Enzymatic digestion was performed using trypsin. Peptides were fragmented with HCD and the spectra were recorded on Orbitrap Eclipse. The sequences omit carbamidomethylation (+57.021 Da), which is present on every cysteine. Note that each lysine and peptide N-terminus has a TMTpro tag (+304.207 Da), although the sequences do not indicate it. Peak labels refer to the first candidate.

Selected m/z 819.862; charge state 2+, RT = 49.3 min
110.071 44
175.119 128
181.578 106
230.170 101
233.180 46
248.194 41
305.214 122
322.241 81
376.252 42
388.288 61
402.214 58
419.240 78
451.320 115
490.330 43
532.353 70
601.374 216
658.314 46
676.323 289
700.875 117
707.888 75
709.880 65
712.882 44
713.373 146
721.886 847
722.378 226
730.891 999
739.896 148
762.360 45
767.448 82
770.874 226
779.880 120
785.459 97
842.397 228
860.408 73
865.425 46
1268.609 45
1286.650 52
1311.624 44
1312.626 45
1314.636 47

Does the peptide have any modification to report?
Yes, record phosphorylation on S3 and phosphorylation on S5.

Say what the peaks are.
y1 175.12 | y3 419.24 | y5 676.32 | b1 376.25 | b2 532.35 | y3-NH3 402.21 | y7-H3PO4 842.40 | b3-H3PO4 601.37 | b5-H3PO4 865.43 | parent-H3PO4^2 770.87 | intact tag 305.21

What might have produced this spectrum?
  ARS(+79.97)PS(+79.97)PCPFR: high, 99%

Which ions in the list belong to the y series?
y1, y3 and y5.